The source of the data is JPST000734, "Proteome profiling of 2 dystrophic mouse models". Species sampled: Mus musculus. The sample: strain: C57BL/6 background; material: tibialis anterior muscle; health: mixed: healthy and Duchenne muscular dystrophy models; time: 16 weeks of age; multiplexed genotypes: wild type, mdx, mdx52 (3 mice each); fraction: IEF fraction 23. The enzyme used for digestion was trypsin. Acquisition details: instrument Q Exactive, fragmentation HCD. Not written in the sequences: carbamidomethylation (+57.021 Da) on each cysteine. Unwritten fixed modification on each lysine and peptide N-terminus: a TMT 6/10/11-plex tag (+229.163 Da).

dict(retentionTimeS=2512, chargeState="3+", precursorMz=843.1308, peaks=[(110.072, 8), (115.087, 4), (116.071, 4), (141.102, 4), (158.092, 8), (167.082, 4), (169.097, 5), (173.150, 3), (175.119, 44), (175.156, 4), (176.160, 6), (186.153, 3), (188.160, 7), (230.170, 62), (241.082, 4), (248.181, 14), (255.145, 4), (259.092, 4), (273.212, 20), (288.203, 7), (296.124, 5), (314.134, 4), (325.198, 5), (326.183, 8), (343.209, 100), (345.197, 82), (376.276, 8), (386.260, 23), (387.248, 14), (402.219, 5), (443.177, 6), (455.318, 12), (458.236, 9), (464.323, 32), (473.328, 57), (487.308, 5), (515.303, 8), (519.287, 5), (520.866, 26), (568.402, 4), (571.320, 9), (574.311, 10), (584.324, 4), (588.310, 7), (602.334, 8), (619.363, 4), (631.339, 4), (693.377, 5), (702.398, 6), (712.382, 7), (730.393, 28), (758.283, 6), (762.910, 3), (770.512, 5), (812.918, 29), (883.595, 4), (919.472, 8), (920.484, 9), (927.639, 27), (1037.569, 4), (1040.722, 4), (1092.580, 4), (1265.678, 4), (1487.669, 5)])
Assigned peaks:
m/z 376.276: y1
m/z 473.328: y2
m/z 927.639: y4
m/z 464.323: y4++
m/z 1040.722: y5
m/z 520.866: y5++
m/z 345.197: b1
m/z 402.219: b2
m/z 515.303: b3
m/z 602.334: b4
m/z 730.393: b5
m/z 1487.669: b12
m/z 455.318: y2-H2O
m/z 584.324: b4-H2O
m/z 712.382: b5-H2O
m/z 487.308: a3
m/z 702.398: a5
m/z 296.124: int PSE-H2O
m/z 314.134: int PSE
m/z 443.177: int PSEE
m/z 568.402: int IPK
m/z 230.170: whole tag
Potential peptides:
1. N[+0.9840]GLSQPSEEEADIPKPK	near certain
Formula: C102[13C]12H186N23[15N]3O37; Calculated mass: 2526.3786 Da; Precursor error: -3.2 ppm; Bonds covered: 9 of 16; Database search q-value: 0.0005; Observed mass: 2526.371 Da